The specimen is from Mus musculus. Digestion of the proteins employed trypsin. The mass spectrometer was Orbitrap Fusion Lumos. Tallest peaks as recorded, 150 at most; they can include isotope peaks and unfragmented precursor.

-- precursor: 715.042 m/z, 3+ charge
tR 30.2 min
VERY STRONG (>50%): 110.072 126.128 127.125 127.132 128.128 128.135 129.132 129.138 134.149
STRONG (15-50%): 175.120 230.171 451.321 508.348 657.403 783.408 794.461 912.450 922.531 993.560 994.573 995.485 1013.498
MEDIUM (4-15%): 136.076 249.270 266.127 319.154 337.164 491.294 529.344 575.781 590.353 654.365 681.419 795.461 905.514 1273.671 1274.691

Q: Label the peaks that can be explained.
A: 126.128 -> reporter ion, 129.132 -> reporter ion, 127.132 -> reporter ion, 129.138 -> reporter ion, 128.128 -> reporter ion, 128.135 -> reporter ion, 110.072 -> immonium H, 134.149 -> reporter ion, 127.125 -> reporter ion, 993.560 -> y9, 794.461 -> y7, 922.531 -> y8, 1013.498 -> b5, 175.120 -> y1, 783.408 -> b3, 912.450 -> b4, 995.485 -> b5-H2O, 657.403 -> y6, 529.344 -> y5, 795.461 -> y7+i, 654.365 -> b2, 491.294 -> b1, 337.164 -> int. HAQ, 575.781 -> b6^2, 136.076 -> immonium Y, 905.514 -> y8-NH3, 266.127 -> int. QH

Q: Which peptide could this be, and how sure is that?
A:
1) (+304.21)-WYEETHAQHQALGIR (confidence 0.99)

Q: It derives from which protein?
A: Microtubule-associated protein 1S (Map1s, Q8C052), residues 937 to 951.

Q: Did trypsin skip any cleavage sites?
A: The peptide contains none.

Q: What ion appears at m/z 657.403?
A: The m/z 657.403 peak is y6, meaning the last 6 residues (QALGIR), charge 1+.

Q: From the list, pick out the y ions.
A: y1, y5, y6, y7, y8 and y9.